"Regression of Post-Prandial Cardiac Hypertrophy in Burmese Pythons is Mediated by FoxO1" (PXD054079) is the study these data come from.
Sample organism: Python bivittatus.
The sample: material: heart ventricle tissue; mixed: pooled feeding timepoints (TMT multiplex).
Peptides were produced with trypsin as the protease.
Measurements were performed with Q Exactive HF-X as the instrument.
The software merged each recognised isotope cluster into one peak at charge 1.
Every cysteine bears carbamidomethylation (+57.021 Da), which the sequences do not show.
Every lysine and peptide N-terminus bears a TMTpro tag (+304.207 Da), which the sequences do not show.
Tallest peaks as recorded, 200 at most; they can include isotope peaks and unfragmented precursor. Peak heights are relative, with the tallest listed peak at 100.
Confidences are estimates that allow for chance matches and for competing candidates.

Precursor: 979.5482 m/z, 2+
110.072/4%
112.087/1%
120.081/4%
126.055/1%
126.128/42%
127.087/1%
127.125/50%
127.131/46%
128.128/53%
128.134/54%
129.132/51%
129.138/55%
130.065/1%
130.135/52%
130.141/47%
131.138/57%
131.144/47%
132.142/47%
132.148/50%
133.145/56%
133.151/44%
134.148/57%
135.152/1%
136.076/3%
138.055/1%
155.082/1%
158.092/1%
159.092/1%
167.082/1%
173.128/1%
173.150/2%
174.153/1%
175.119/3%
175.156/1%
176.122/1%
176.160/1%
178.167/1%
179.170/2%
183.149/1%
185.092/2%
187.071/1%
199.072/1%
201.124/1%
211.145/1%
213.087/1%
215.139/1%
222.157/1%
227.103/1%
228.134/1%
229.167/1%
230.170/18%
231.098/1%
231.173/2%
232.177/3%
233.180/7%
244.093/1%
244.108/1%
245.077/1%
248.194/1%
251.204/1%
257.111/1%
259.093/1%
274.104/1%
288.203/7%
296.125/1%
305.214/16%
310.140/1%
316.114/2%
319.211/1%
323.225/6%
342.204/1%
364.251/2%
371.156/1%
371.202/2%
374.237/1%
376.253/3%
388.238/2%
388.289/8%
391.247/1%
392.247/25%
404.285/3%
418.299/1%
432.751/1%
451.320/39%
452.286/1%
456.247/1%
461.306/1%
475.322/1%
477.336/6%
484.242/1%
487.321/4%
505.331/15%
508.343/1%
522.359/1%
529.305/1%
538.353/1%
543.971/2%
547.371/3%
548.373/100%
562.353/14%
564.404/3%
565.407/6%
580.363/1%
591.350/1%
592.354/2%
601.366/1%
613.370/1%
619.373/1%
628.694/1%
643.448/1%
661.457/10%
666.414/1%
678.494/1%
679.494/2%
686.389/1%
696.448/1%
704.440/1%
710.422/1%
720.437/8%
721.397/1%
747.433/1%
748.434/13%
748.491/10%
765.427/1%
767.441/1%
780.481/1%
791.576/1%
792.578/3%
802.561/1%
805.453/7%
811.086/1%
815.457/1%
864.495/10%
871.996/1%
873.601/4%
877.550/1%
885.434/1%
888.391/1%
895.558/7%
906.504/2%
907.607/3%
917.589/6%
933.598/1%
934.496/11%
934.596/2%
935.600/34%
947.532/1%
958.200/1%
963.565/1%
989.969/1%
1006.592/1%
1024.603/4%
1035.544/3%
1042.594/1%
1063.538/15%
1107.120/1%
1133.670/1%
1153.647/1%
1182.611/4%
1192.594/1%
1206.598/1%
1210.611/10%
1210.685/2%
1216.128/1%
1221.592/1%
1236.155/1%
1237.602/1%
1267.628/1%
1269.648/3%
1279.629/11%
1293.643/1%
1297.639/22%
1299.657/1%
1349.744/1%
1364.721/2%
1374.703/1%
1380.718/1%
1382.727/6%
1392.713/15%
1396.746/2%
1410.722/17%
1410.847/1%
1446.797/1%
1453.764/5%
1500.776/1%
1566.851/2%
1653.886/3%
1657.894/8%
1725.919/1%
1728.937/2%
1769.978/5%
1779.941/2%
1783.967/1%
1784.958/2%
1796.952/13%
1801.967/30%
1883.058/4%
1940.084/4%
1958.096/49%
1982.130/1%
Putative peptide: SIGWGEEFSLPK (prob. 0.99)
Formula: C79[13C]14H142N16[15N]4O25 | Monoisotopic mass: 1957.0806 Da | Cleavages seen: 11 of 11 | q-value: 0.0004 | Source protein: Protein archease (ZBTB8OS, A0A9F5J2D2) | Order taken from the database: none
Interpreted peaks: [(120.081, "Imm-F"), (126.128, "tag reporter"), (127.125, "tag reporter"), (127.131, "tag reporter"), (128.128, "tag reporter"), (128.134, "tag reporter"), (129.132, "tag reporter"), (129.138, "tag reporter"), (130.135, "tag reporter"), (130.141, "tag reporter"), (131.138, "tag reporter"), (131.144, "tag reporter"), (132.142, "tag reporter"), (132.148, "tag reporter"), (133.145, "tag reporter"), (133.151, "tag reporter"), (134.148, "tag reporter"), (135.152, "tag reporter"), (159.092, "Imm-W"), (173.128, "internal SL-28"), (183.149, "internal LP-28"), (187.071, "internal GE"), (201.124, "internal SL"), (211.145, "internal LP"), (231.098, "internal EE-28"), (244.108, "internal GW"), (259.093, "internal EE"), (305.214, "whole tag"), (316.114, "internal GEE"), (364.251, "a1"), (392.247, "b1"), (451.320, "y1"), (477.336, "a2"), (487.321, "b2-18"), (505.331, "b2"), (548.373, "y2"), (562.353, "b3"), (643.448, "y3-18"), (661.457, "y3"), (720.437, "a4"), (748.434, "b4"), (748.491, "y4"), (805.453, "b5"), (877.550, "y5-18"), (895.558, "y5"), (906.504, "a6"), (934.496, "b6"), (1006.592, "y6-18"), (1024.603, "y6"), (1035.544, "a7"), (1063.538, "b7"), (1153.647, "y7"), (1182.611, "a8"), (1192.594, "b8-18"), (1210.611, "b8"), (1269.648, "a9"), (1279.629, "b9-18"), (1297.639, "b9"), (1382.727, "a10"), (1392.713, "b10-18"), (1396.746, "y9"), (1410.722, "b10"), (1453.764, "y10"), (1566.851, "y11"), (1958.096, "prec")]